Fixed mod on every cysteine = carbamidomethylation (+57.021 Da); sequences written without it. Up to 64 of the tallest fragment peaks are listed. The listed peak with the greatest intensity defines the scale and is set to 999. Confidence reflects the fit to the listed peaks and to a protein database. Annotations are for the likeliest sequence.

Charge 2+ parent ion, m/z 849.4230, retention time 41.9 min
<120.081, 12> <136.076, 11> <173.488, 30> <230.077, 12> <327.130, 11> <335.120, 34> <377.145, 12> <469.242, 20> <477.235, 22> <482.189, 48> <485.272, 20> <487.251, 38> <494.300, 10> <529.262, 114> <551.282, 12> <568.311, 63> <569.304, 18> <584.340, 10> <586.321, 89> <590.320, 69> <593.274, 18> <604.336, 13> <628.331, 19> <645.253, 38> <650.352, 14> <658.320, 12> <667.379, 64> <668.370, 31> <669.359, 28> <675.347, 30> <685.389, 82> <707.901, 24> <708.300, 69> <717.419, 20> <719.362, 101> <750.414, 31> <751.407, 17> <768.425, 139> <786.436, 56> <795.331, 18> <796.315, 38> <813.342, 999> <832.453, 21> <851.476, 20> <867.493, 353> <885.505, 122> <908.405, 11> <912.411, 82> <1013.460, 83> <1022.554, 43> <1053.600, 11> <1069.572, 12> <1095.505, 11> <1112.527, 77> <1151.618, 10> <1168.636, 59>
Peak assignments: y3 +NDS at 335.12 | y4 +F at 482.19 | y5 +Y at 645.25 | y7 +PA at 813.34 | y8 +V at 912.41 | y9 +T at 1013.46 | y10 +V at 1112.53 | b5 at 487.25 | b6 +V at 586.32 | b7 +V at 685.39 | b8 +T at 786.44 | b9 +V at 885.51 | b11 +PA at 1053.60 | y7-H2O at 795.33 | y7-NH3 at 796.32 | y10-NH3 at 1095.51 | b5-H2O at 469.24 | b6-H2O at 568.31 | b7-H2O at 667.38 | b8-H2O at 768.43 | b9-H2O at 867.49 | ND internal at 230.08 | FND internal at 377.15 | PAYFN internal at 593.27 | PAYFND internal at 708.30 | imm(F) at 120.08 | imm(Y) at 136.08
Best hit: TVTNAVVTVPAYFNDS
Confidence: secure, 99%
Mods: none; Chemical formula: C76H116N18O26; Calculated monoisotopic mass: 1696.8308 Da; Error: +0.4 ppm; Explained intensity: 76%; Bonds covered: 8 of 15; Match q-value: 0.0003; Taxon: Homo sapiens; Measured neutral mass: 1696.831 Da; Stretches of unproven order: T1-A5, P10-A11, N14-S16

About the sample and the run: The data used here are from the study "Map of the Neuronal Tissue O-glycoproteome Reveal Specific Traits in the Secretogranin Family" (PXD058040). Derived from Homo sapiens. Serum-free conditioned medium was reduced, alkylated and trypsin-digested. GAG-glycopeptides were enriched by SAX, desalted, and depolymerised with chondroitinase ABC and/or heparinase II/III. Samples were run by nanoLC C18 on an Orbitrap Fusion in positive mode with stepped-energy HCD (20–40%). Sample conditions: strain: SH-SY5Y; material: conditioned culture medium (secretome); genotype: wild type; medium: serum-free RPMI. For digestion, trypsin was used. The mass spectrometer used was Orbitrap Fusion, with HCD as the fragmentation method.